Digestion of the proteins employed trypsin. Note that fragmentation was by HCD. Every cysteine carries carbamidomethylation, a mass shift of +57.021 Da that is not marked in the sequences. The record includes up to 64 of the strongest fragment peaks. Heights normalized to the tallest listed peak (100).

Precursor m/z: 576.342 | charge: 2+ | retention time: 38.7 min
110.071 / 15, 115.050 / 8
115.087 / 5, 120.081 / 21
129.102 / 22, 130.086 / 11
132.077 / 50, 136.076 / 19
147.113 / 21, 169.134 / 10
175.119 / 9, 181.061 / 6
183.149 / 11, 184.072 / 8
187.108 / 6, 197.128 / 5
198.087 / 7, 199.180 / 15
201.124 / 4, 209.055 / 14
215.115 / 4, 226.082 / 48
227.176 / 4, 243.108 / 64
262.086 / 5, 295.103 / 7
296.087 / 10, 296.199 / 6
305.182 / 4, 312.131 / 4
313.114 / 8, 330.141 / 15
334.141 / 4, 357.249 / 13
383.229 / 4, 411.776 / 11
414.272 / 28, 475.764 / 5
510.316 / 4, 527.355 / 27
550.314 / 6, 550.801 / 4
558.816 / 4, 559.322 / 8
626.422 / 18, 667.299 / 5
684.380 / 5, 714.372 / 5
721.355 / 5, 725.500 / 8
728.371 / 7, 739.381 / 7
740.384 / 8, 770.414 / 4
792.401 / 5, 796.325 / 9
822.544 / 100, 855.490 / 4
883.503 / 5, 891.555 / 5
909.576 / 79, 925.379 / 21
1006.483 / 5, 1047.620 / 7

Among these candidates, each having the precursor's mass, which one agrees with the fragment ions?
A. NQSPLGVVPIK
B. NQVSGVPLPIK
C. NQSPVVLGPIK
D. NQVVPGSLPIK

C, which is NQSPVVLGPIK.

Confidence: very strong, 99%
Interpreted peaks:
129.10	y1-H2O+
130.09	y1-NH3+
147.11	y1+
169.13	internal PV-CO
197.13	internal PV
215.12	a2+
226.08	b2-NH3+
243.11	b2+
296.20	internal PVV
312.13	b3-H2O+
313.11	b3-NH3+
330.14	b3+
357.25	y3+
383.23	internal SPVV
411.78	y8++
414.27	y4+
510.32	y10-H2O++
527.36	y5+
626.42	y6+
822.54	y8+
909.58	y9+